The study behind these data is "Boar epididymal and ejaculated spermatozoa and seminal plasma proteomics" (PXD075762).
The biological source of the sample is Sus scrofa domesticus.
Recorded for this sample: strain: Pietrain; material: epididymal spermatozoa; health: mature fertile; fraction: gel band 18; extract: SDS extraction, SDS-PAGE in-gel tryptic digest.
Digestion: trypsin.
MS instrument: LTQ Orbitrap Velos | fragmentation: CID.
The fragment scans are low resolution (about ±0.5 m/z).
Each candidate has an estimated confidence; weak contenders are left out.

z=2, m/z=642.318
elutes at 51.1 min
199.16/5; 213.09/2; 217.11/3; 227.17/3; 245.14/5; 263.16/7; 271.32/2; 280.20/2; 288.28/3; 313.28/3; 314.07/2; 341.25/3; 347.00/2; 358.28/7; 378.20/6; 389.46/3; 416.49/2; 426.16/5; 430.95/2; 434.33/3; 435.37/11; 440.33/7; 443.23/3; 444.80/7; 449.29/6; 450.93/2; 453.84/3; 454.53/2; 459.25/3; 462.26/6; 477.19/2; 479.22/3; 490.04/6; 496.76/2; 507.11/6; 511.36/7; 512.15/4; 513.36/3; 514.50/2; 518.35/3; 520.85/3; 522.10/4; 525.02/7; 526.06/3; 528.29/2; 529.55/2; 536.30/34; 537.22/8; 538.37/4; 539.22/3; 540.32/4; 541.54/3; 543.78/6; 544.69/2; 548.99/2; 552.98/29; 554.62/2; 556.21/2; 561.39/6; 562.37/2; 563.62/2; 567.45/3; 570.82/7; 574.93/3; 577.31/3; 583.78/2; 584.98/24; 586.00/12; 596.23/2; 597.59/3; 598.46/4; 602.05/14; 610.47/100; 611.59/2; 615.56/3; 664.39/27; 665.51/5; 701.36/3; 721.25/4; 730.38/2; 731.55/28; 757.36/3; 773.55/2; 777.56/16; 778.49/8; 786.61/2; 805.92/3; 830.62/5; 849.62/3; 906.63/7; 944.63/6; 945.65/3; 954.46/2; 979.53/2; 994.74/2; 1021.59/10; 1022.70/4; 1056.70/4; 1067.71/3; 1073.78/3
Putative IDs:
- DM[+15.9949]DELKTFLR (99%)
Theoretical neutral mass: 1282.6227 Da
Bonds covered: 8 of 9
Protein match: Thioredoxin domain-containing protein 8 (TXNDC8, A0A8D0J108)
Residues: 7-16
Fragment matches:
* 245.14 = b2-H2O
* 263.16 = b2
* 288.28 = y2
* 378.20 = b3
* 435.37 = y3
* 479.22 = a4
* 507.11 = b4
* 518.35 = y4-H2O
* 536.30 = y4
* 537.22 = y4 iso1
* 584.98 = y9 2+
* 664.39 = y5
* 665.51 = y5 iso1
* 730.38 = b6-H2O
* 777.56 = y6
* 778.49 = y6 iso1
* 906.63 = y7
* 979.53 = b8-NH3
* 1021.59 = y8
* 1022.70 = y8 iso1